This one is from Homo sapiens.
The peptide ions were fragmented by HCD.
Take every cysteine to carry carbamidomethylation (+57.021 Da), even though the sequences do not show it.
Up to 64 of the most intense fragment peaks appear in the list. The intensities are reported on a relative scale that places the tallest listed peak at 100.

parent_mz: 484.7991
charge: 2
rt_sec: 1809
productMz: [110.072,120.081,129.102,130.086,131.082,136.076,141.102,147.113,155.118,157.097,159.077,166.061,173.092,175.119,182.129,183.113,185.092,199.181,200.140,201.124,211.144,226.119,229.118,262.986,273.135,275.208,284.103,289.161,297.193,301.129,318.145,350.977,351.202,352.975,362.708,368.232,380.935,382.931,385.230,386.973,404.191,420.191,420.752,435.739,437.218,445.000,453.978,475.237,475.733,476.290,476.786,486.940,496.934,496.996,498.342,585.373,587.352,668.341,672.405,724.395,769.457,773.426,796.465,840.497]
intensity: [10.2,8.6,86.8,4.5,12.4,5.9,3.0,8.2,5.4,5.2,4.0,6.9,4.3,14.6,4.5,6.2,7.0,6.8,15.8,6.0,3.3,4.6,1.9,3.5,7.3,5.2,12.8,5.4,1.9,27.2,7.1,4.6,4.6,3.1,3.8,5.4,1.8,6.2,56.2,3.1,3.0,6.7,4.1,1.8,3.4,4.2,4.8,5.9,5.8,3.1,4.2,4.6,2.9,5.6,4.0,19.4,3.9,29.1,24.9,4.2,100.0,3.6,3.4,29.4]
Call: KAPSSLPLR, 99%
Elemental formula: C43H77N13O12
Calculated mass: 967.5815 Da
Explained intensity: 46%
Bonds covered: 6 of 8
Protein match: Protein 4.2 (EPB42, P16452)
Position in protein: 480-488
Neutral mass: 967.584 Da
Peak annotations: int PS-CO = 157.097, y1 = 175.119, b2-H2O = 182.129, b2-NH3 = 183.113, int PS = 185.092, b2 = 200.140, int SL = 201.124, int LP = 211.144, b3 = 297.193, y3-NH3 = 368.232, y7^2 = 385.230, y8^2 = 420.752, parent-NH3^2 = 476.290, y4 = 498.342, y5 = 585.373, y6 = 672.405, y7 = 769.457, y8 = 840.497